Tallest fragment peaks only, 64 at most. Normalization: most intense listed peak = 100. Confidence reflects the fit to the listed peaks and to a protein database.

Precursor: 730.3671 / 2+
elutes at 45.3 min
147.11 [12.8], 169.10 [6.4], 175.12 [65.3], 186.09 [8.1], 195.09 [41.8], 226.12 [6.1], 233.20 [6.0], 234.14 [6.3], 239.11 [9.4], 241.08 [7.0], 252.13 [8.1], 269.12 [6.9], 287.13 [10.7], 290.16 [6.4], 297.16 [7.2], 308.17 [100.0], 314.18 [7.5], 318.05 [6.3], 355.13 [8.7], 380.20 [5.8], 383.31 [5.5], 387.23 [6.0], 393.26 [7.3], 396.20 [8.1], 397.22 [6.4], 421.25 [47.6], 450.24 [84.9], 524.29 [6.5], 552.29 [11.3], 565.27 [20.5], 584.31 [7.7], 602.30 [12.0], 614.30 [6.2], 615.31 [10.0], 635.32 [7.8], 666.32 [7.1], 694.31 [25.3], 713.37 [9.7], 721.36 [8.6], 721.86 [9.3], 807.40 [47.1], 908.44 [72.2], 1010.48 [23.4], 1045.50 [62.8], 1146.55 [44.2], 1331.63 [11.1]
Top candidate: KGQTHTLEDFQR
Probability correct: 0.99
Modifications: none | Theoretical neutral mass: 1458.7215 Da | Precursor error: -1.3 ppm | Share of listed intensity explained: 63% | Bond coverage: 9 of 11 | Order not fixed by the main ion series: G2-Q3, F10-Q11
Fragment ions:
169.10 → b2-NH3+
175.12 → y1+
186.09 → internal-GQ
239.11 → internal-TH
269.12 → internal-GQT-H2O
287.13 → internal-GQT
297.16 → b3-NH3+
314.18 → b3+
397.22 → b4-H2O+
450.24 → y3+
524.29 → a5+
552.29 → b5+
565.27 → y4+
635.32 → b6-H2O+
666.32 → y11++
694.31 → y5+
721.36 → parent-H2O++
721.86 → parent-NH3++
807.40 → y6+
908.44 → y7+
1010.48 → b9+
1045.50 → y8+
1146.55 → y9+
1331.63 → y11+

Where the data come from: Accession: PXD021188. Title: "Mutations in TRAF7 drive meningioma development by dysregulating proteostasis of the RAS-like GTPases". The sample derives from Homo sapiens. Experimental condition: material: primary meningeal cells; extract: tryptic digest, total proteome. The proteins underwent trypsin digestion. Instrument | Q Exactive HF.